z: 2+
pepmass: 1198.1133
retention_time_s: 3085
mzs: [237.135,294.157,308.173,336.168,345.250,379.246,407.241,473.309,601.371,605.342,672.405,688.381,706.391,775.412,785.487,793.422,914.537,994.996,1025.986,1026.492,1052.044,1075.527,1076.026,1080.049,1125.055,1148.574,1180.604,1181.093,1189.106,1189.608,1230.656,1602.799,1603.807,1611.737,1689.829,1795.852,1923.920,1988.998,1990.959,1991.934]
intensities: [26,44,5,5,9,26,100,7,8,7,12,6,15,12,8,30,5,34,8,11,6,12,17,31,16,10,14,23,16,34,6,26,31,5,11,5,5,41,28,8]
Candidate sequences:
#1 VHGLPTTSPSGMNMAELAQQVVK (prob. 99%)
Mods: none; Precursor error: +3.5 ppm; Explained intensity: 86%; From protein: Transcription factor EB (TFEB, P19484); Residues: 325-347; Observed mass: 2394.212 Da; Residues whose order the peaks leave open: P5-T6, P9-M12, N13-A15
Assignments: 237.135 is b2; 294.157 is b3; 308.173 is int HGL; 345.250 is y3; 379.246 is a4; 407.241 is b4; 473.309 is y4; 601.371 is y5; 605.342 is b6; 672.405 is y6; 688.381 is b7-H2O; 706.391 is b7; 775.412 is b8-H2O; 785.487 is y7; 793.422 is b8; 914.537 is y8; 994.996 is y19++; 1025.986 is b20++; 1026.492 is b20++ isotope; 1075.527 is b21++; 1076.026 is b21++ isotope; 1080.049 is y21++; 1125.055 is b22++; 1148.574 is y22++; 1189.106 is p-H2O++; 1189.608 is p-NH3++; 1230.656 is y11; 1602.799 is y15; 1603.807 is y15 isotope; 1689.829 is y16; 1988.998 is y19

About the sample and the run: The material is from Homo sapiens. Digest: trypsin. The method of fragmentation was HCD.